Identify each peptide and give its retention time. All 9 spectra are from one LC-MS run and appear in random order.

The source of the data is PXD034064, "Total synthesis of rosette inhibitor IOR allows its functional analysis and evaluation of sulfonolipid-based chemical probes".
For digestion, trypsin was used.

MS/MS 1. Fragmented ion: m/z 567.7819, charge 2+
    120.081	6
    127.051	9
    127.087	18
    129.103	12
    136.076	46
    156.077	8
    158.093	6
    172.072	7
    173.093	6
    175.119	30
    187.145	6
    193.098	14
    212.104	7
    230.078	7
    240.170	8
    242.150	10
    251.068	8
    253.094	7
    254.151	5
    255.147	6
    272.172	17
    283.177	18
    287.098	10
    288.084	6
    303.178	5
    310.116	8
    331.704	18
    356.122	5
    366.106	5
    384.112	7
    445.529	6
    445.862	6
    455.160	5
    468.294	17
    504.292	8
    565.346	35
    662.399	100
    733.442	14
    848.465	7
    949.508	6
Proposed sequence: GGGDDAPPPVPR - near certain
Ions assigned: y1 +R 175.119 | y2 +P 272.172 | y4 +PV 468.294 | y5 +P 565.346 | y6 +P 662.399 | y6 2+ 331.704 | y7 +A 733.442 | y8 +D 848.465 | b3 +GGG 172.072 | b4 +D 287.098 | y1-NH3 158.093 | y2-NH3 255.147 | b5-H2O 384.112 | internal GGD 230.078 | internal GDD 288.084
tR = 32.5 min

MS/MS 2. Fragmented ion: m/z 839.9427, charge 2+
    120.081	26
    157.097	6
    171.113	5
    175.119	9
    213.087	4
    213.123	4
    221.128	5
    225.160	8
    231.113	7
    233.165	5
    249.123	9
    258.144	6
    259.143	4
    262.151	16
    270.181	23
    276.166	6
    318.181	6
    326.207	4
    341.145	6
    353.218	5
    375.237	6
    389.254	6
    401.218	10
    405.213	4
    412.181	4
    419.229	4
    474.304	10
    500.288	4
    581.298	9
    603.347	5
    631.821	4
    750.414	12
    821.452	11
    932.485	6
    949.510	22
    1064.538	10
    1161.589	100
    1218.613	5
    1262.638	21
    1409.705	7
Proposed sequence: VGLFTPDQAFEVVTR - near certain
Ions assigned: y1 +R 175.119 | y2 +T 276.166 | y3 +V 375.237 | y4 +V 474.304 | y5 +E 603.347 | y6 +F 750.414 | y7 +A 821.452 | y8 +Q 949.510 | y9 +D 1064.538 | y10 +P 1161.589 | y10 2+ 581.298 | y11 +T 1262.638 | y11 2+ 631.821 | y12 +F 1409.705 | b2 +VG 157.097 | b3 +L 270.181 | y2-NH3 259.143 | y8-NH3 932.485 | b5-H2O 500.288 | internal GL 171.113 | internal PD 213.087 | internal FT-CO 221.128 | internal FT-H2O 231.113 | internal FT 249.123 | internal GLF 318.181 | internal PDQ 341.145 | internal PDQA 412.181 | internal GLFT 419.229 | imm(F) 120.081
tR = 81.5 min

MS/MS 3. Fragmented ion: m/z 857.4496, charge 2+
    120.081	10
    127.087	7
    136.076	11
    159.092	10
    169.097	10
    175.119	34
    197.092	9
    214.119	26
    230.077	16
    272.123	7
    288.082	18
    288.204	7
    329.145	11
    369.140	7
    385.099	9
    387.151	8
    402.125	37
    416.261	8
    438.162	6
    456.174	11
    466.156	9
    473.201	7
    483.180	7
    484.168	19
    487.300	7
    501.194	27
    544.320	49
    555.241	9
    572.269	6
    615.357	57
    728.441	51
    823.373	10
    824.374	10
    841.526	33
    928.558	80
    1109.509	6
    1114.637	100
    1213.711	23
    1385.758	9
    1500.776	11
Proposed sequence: VNDGDVWSLLAGAQLR - near certain
Ions assigned: y1 +R 175.119 | y2 +L 288.204 | y3 +Q 416.261 | y4 +A 487.300 | y5 +G 544.320 | y6 +A 615.357 | y7 +L 728.441 | y8 +L 841.526 | y9 +S 928.558 | y10 +W 1114.637 | y11 +V 1213.711 | y13 +GD 1385.758 | y14 +D 1500.776 | b2 +VN 214.119 | b3 +D 329.145 | b5 +GD 501.194 | b2-NH3 197.092 | b4-NH3 369.140 | b5-H2O 483.180 | b5-NH3 484.168 | a5 473.201 | internal ND 230.077 | internal GDV 272.123 | internal DGD 288.082 | internal DGDV 387.151 | internal NDGD 402.125 | imm(W) 159.092
tR = 86.4 min

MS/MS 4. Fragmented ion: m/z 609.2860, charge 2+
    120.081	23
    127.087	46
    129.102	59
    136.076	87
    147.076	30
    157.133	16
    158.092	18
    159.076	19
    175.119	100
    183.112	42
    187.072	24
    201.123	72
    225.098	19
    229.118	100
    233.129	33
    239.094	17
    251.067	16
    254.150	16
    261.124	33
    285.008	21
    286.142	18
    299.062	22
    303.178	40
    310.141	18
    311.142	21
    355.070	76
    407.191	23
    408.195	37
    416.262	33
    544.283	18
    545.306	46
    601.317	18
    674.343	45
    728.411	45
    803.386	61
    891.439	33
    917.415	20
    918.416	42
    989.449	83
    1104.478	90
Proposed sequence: IDADEEEIGAR - near certain
Ions assigned: y1 +R 175.119 | y3 +GA 303.178 | y4 +I 416.262 | y5 +E 545.306 | y6 +E 674.343 | y7 +E 803.386 | y8 +D 918.416 | y9 +A 989.449 | y10 +D 1104.478 | b2 +ID 229.118 | y1-NH3 158.092 | a2 201.123 | internal DA-CO 159.076 | internal DA 187.072
tR = 37.6 min

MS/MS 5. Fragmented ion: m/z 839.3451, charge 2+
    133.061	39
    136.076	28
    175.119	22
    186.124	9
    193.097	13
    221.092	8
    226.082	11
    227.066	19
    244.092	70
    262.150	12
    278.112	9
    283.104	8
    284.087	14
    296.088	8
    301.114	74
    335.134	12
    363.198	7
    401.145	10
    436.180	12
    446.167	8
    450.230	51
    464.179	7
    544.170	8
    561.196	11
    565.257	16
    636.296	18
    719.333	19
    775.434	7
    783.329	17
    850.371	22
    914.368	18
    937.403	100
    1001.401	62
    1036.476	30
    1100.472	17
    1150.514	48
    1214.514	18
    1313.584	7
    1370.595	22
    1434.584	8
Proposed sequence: DQGYNVSMM[Oxidation]ADSTSR - near certain
Ions assigned: y1 +R 175.119 | y2 +S 262.150 | y3 +T 363.198 | y4 +S 450.230 | y5 +D 565.257 | y6 +A 636.296 | y7 +M[Oxidation] 783.329 | y8 +M 914.368 | y9 +S 1001.401 | y10 +V 1100.472 | y11 +N 1214.514 | b2 +DQ 244.092 | b3 +G 301.114 | b4 +Y 464.179 | y7-CH4SO 719.333 | y8-CH4SO 850.371 | y9-CH4SO 937.403 | y10-CH4SO 1036.476 | y11-CH4SO 1150.514 | y12-CH4SO 1313.584 | y13-CH4SO 1370.595 | b2-H2O 226.082 | b2-NH3 227.066 | b3-H2O 283.104 | b3-NH3 284.087 | b4-H2O 446.167 | b5-NH3 561.196 | a4 436.180 | internal GY-CO 193.097 | internal GY 221.092 | internal YN 278.112 | internal GYN 335.134 | imm(Y) 136.076
tR = 43.5 min

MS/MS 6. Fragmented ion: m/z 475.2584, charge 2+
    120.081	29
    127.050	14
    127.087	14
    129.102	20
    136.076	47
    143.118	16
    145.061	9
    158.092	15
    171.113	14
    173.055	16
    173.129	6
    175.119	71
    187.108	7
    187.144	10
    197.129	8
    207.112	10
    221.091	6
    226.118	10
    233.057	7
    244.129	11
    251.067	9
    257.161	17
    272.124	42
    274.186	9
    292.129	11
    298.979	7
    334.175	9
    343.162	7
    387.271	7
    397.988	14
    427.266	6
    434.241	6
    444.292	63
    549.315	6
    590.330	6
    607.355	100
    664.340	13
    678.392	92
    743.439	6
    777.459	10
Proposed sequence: GDVAYGLVR - near certain
Ions assigned: y1 +R 175.119 | y2 +V 274.186 | y3 +L 387.271 | y4 +G 444.292 | y5 +Y 607.355 | y6 +A 678.392 | y7 +V 777.459 | b2 +GD 173.055 | b3 +V 272.124 | b4 +A 343.162 | y1-NH3 158.092 | y2-NH3 257.161 | y4-NH3 427.266 | y5-NH3 590.330 | a2 145.061 | a3 244.129 | internal VA-CO 143.118 | internal VA 171.113 | internal YG 221.091 | internal AYG 292.129 | internal VAY 334.175 | imm(Y) 136.076
tR = 47.6 min

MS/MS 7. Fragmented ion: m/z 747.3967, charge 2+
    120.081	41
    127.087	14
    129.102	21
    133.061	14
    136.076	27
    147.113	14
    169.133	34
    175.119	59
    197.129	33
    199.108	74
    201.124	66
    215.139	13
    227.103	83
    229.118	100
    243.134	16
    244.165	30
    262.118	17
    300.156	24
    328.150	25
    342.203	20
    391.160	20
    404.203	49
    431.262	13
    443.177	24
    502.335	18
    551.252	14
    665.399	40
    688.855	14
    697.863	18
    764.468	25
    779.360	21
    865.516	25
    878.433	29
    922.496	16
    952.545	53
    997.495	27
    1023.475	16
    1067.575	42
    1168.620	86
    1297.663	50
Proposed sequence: VPETDSTVYTLLR - near certain
Ions assigned: y1 +R 175.119 | y4 +TLL 502.335 | y5 +Y 665.399 | y6 +V 764.468 | y7 +T 865.516 | y8 +S 952.545 | y9 +D 1067.575 | y10 +T 1168.620 | y11 +E 1297.663 | y12 2+ +P 697.863 | b2 +VP 197.129 | y12-H2O 2+ 688.855 | a2 169.133 | internal PET 328.150 | internal PETD 443.177 | imm(Y) 136.076
tR = 66.6 min

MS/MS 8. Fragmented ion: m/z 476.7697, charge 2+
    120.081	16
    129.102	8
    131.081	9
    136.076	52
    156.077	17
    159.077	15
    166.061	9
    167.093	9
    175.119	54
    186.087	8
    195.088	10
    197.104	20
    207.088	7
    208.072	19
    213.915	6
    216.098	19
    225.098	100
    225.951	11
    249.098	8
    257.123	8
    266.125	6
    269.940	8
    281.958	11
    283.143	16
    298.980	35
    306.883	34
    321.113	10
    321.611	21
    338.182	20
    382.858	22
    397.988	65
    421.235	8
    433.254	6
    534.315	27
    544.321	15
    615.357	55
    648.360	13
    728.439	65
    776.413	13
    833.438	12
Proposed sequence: SHLAGQIAR - near certain
Ions assigned: y1 +R 175.119 | y5 544.321 | y6 +A 615.357 | y7 +L 728.439 | y8 2+ +H 433.254 | b2 +SH 225.098 | b3 +L 338.182 | b2-H2O 207.088 | a2 197.104 | internal AGQ 257.123
tR = 19.7 min

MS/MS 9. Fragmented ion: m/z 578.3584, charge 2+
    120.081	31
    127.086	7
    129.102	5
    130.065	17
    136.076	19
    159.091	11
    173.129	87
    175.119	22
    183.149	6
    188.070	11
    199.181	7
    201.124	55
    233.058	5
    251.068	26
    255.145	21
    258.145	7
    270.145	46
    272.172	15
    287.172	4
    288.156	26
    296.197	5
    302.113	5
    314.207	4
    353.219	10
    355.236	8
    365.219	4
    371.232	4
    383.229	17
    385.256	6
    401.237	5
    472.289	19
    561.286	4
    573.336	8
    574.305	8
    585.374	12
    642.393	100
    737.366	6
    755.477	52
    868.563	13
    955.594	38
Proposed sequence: SLSLIGLSLPR - near certain
Ions assigned: y1 +R 175.119 | y2 +P 272.172 | y3 +L 385.256 | y4 +S 472.289 | y5 +L 585.374 | y6 +G 642.393 | y7 +I 755.477 | y8 +L 868.563 | y9 +S 955.594 | b2 +SL 201.124 | b3 +S 288.156 | b4 +L 401.237 | y2-NH3 255.145 | b3-H2O 270.145 | b4-H2O 383.229 | a2 173.129 | internal GLS 258.145 | internal LSL-H2O 296.197 | internal LSL 314.207 | internal SLIG 371.232
tR = 77.0 min